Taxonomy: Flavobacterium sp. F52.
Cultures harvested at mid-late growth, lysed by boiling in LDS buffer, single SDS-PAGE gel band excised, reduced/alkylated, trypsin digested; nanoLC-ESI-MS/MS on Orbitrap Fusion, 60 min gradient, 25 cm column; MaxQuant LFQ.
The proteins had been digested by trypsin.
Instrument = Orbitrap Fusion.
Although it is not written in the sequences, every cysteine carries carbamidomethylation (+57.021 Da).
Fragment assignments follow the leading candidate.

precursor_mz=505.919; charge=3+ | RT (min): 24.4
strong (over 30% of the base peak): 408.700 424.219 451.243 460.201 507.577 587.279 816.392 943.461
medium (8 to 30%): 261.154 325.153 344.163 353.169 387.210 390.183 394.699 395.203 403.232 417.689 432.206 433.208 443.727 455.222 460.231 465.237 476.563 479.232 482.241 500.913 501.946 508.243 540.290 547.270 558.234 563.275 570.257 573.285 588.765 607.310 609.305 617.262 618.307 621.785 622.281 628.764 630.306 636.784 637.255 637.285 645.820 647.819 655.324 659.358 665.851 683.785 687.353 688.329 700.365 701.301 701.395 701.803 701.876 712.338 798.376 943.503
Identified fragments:
mz,ion
261.15,y2
424.22,y3
587.28,y4
700.37,y5
443.73,y6(2+)
943.46,y7
482.24,y11(3+)
460.20,b4
573.29,b5
630.31,b6
816.39,b7
408.70,b7(2+)
465.24,b8(2+)
570.26,y4-NH3
645.82,y10-NH3(2+)
798.38,b7-H2O
432.21,a4
Proposed peptide: AHNHLGWIYYNK 99%
Mods: none | Elemental formula: C72H98N20O17 | Calculated monoisotopic mass: 1514.7419 Da | Explained intensity: 40% | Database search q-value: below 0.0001 | Residues the ladder does not order: H2-H4, N11-K12